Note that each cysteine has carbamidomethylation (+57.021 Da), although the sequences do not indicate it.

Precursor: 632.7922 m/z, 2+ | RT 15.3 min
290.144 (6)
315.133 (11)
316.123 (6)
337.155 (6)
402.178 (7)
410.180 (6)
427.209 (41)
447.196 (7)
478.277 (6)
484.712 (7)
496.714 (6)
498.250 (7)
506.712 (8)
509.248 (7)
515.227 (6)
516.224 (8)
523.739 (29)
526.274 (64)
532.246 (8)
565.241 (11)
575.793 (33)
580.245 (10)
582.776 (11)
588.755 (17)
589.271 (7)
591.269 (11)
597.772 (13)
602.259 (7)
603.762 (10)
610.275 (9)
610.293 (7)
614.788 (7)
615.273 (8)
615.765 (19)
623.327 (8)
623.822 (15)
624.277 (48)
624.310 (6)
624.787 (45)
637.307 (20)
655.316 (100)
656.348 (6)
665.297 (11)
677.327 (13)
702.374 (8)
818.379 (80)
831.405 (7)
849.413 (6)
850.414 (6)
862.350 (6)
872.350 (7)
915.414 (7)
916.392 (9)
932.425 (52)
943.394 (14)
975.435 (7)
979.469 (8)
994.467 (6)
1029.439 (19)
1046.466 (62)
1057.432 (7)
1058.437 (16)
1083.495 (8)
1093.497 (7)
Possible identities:
  AFNNYEVHDR, 99%
Chemical formula: C55H77N17O18
Precursor error: +5.2 ppm
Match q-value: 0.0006
Observed mass: 1263.570 Da
Fragment matches:
- y(2), 290.144
- y(3)-17, 410.180
- y(3), 427.209
- b(4), 447.196
- y(4)-17, 509.248
- y(8)-17^2, 515.227
- y(8)^2, 523.739
- y(4), 526.274
- y(9)-17^2, 588.755
- parent-17^2, 624.277
- y(5)-18, 637.307
- y(5), 655.316
- y(6), 818.379
- y(7), 932.425
- b(8), 975.435
- y(8)-17, 1029.439
- y(8), 1046.466

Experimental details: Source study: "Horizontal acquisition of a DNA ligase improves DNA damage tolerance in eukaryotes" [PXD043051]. The biological source of the sample is Adineta vaga. Protease for the digest: trypsin. The instrument was timsTOF Pro.